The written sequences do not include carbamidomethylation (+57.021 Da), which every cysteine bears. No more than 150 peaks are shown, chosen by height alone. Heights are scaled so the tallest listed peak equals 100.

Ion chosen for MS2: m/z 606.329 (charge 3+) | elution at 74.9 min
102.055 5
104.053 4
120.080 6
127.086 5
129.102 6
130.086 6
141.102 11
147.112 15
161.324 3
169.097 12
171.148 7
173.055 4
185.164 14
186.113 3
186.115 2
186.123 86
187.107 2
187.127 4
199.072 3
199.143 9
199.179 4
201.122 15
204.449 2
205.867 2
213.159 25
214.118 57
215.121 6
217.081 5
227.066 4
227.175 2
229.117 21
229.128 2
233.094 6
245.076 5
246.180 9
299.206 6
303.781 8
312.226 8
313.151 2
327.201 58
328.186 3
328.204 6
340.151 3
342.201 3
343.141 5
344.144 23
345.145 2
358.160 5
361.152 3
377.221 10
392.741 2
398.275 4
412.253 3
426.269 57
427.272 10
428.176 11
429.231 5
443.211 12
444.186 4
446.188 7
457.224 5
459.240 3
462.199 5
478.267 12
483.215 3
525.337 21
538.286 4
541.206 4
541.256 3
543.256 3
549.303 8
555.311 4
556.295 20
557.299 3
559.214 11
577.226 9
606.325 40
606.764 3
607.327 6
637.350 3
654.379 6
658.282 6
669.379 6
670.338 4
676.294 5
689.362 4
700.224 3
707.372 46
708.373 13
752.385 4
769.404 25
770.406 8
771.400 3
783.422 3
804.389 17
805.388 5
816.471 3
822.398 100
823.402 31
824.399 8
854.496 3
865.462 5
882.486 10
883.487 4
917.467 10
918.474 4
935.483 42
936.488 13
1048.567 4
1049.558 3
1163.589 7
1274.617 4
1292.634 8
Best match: NVLVVEDIIDTGATMVK
Reliability: 0.99
Molecular formula: C79H137N19O27S
Bonds covered: 14 of 16
Stretches of unproven order: N1-V2, T11-G12
Peak identities: 102.055 is immonium E; 104.053 is immonium M; 129.102 is y1-18; 130.086 is y1-17; 147.112 is y1; 171.148 is int(VV-28); 185.164 is int(VL-28); 186.123 is a2; 187.127 is a2 M+1; 199.072 is int(DT-18); 199.143 is int(VV); 199.179 is int(II-28); 201.122 is int(VE-28); 213.159 is int(VL); 214.118 is b2; 215.121 is b2 M+1; 217.081 is int(DT); 227.066 is int(ED-18); 227.175 is int(II); 229.117 is int(VE); 233.094 is int(TM); 245.076 is int(ED); 246.180 is y2; 299.206 is a3; 312.226 is int(VLV); 327.201 is b3; 328.186 is int(VVE); 328.204 is b3 M+1; 340.151 is int(EDI-18); 342.201 is int(DII); 344.144 is int(VED); 345.145 is int(VED) M+1; 358.160 is int(EDI); 361.152 is int(GATM); 377.221 is y3; 398.275 is a4; 426.269 is b4; 427.272 is b4 M+1; 443.211 is int(VVED); 457.224 is int(VEDI); 459.240 is y9-18(2+); 478.267 is y4; 525.337 is b5; 549.303 is y5; 606.325 is parent(3+); 637.350 is b6-17; 654.379 is b6; 689.362 is y7-18; 707.372 is y7; 708.373 is y7 M+1; 752.385 is b7-17; 769.404 is b7; 770.406 is b7 M+1; 804.389 is y8-18; 805.388 is y8-18 M+1; 822.398 is y8; 823.402 is y8 M+1; 824.399 is y8 M+2; 854.496 is a8; 865.462 is b8-17; 882.486 is b8; 883.487 is b8 M+1; 917.467 is y9-18; 918.474 is y9-18 M+1; 935.483 is y9; 936.488 is y9 M+1; 1048.567 is y10; 1163.589 is y11; 1274.617 is y12-18; 1292.634 is y12

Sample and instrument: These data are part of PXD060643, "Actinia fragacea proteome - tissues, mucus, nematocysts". Derived from Actinia fragacea. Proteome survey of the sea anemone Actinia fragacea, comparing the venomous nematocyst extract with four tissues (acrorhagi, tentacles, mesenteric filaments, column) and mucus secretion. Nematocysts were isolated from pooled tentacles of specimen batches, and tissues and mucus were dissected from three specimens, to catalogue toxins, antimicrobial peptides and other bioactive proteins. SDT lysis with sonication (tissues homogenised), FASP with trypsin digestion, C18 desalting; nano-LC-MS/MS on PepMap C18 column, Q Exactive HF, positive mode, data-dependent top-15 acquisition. Sample details: extract: SDT buffer protein extract, trypsin digest. Proteolysis was carried out with trypsin. Acquired on Q Exactive HF with HCD.